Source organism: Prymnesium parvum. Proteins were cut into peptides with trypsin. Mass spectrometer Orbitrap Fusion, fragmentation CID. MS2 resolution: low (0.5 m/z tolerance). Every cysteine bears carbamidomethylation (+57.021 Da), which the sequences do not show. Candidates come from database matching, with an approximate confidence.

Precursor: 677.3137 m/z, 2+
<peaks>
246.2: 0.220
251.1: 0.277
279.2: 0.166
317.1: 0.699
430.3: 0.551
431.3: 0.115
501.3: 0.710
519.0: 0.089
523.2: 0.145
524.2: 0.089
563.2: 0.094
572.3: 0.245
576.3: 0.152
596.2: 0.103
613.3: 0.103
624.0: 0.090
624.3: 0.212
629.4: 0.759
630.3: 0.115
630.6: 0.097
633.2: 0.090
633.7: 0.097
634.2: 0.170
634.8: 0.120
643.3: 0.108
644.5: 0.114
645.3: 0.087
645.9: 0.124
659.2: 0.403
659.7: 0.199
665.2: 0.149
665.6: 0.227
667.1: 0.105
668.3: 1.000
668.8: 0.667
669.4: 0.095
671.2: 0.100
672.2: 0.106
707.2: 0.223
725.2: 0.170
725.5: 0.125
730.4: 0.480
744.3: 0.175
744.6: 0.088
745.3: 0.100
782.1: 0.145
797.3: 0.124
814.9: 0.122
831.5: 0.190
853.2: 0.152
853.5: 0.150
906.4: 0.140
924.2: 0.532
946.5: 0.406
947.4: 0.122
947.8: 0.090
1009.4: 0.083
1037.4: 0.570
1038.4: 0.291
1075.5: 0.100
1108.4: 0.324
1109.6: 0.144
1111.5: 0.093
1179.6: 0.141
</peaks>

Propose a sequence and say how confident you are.
DYEDTTGAAIAAR
Confidence: 0.99

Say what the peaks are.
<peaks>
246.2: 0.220 [y2]
251.1: 0.277 [a2]
279.2: 0.166 [b2]
317.1: 0.699 [y3]
430.3: 0.551 [y4]
431.3: 0.115 [y4 M+1]
501.3: 0.710 [y5]
519.0: 0.089 [?]
523.2: 0.145 [b4]
524.2: 0.089 [?]
563.2: 0.094 [?]
572.3: 0.245 [y6]
576.3: 0.152 [?]
596.2: 0.103 [a5]
613.3: 0.103 [?]
624.0: 0.090 [?]
624.3: 0.212 [b5]
629.4: 0.759 [y7]
630.3: 0.115 [y7 M+1]
630.6: 0.097 [?]
633.2: 0.090 [?]
633.7: 0.097 [?]
634.2: 0.170 [?]
634.8: 0.120 [?]
643.3: 0.108 [?]
644.5: 0.114 [?]
645.3: 0.087 [?]
645.9: 0.124 [?]
659.2: 0.403 [?]
659.7: 0.199 [?]
665.2: 0.149 [?]
665.6: 0.227 [?]
667.1: 0.105 [?]
668.3: 1.000 [precursor-H2O++]
668.8: 0.667 [?]
669.4: 0.095 [?]
671.2: 0.100 [?]
672.2: 0.106 [?]
707.2: 0.223 [b6-H2O]
725.2: 0.170 [b6]
725.5: 0.125 [?]
730.4: 0.480 [y8]
744.3: 0.175 [?]
744.6: 0.088 [?]
745.3: 0.100 [?]
782.1: 0.145 [?]
797.3: 0.124 [?]
814.9: 0.122 [?]
831.5: 0.190 [y9]
853.2: 0.152 [?]
853.5: 0.150 [?]
906.4: 0.140 [b9-H2O]
924.2: 0.532 [b9]
946.5: 0.406 [y10]
947.4: 0.122 [y10 M+1]
947.8: 0.090 [?]
1009.4: 0.083 [a10]
1037.4: 0.570 [b10]
1038.4: 0.291 [b10 M+1]
1075.5: 0.100 [y11]
1108.4: 0.324 [b11]
1109.6: 0.144 [b11 M+1]
1111.5: 0.093 [?]
1179.6: 0.141 [b12]
</peaks>

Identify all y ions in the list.
y2, y3, y4, y5, y6, y7, y8, y9, y10 and y11.

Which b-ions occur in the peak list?
b2, b4, b5, b6, b9, b10, b11 and b12.

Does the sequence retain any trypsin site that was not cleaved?
No missed sites.